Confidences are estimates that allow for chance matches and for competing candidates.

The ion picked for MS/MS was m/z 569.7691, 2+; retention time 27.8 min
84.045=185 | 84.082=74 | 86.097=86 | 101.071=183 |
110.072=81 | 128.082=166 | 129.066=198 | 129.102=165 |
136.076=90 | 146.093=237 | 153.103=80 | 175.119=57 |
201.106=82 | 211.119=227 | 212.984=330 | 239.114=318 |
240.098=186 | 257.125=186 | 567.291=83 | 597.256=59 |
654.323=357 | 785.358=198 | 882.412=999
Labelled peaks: -
Likeliest peptide: not identified
Measured neutral mass: 1137.524 Da

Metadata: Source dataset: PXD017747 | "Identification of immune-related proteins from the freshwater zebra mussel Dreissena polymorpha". Derived from Dreissena polymorpha. Enzyme used for proteolysis: trypsin. Instrument used: Q Exactive HF.